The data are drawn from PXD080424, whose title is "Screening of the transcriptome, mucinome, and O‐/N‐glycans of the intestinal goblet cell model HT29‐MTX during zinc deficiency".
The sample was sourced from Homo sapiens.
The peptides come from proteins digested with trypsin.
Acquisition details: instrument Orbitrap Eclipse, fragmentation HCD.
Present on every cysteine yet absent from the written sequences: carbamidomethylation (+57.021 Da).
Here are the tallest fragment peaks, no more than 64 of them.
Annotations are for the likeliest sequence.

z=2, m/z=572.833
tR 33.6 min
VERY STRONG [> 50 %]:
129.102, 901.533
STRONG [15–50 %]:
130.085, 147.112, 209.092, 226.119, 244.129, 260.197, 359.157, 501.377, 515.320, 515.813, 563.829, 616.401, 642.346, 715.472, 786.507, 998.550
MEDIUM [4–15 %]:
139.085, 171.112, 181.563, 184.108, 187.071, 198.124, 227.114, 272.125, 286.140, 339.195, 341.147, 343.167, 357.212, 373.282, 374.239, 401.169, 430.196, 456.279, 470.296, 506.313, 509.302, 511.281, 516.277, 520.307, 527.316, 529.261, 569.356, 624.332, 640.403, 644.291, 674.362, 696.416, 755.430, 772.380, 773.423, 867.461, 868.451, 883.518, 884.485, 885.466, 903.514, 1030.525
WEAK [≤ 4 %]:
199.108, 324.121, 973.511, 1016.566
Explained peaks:
ion	m/z
y_1-H2O	129.102
y_1-NH3	130.085
y_1	147.112
int DA	187.071
b_2-H2O	226.119
b_2	244.129
y_2	260.197
int DAV	286.140
b_3-H2O	341.147
int DKL	357.212
b_3	359.157
y_3	373.282
int DAVD	401.169
b_4	430.196
int VDKL	456.279
int DKLL	470.296
y_4	501.377
y_9-H2O(2+)	506.313
y_9(2+)	515.320
b_5	529.261
precursor-H2O(2+)	563.829
y_5	616.401
b_6	644.291
y_6	715.472
b_7	772.380
y_7	786.507
b_8-H2O	867.461
b_8-NH3	868.451
y_8-H2O	883.518
b_8	885.466
y_8	901.533
b_9	998.550
Sequences that fit:
* DKDAVDKLLK - 0.99
Mods: none
Elemental formula: C50H89N13O17
Matched intensity: 72%
Bond coverage: 9 of 9
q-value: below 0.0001
Probable second peptide in the scan: IGAEVYHNLK [z=2] - b_2 171.112, y_3 374.239, y_5 674.362, y_8 973.511, y_9 1030.525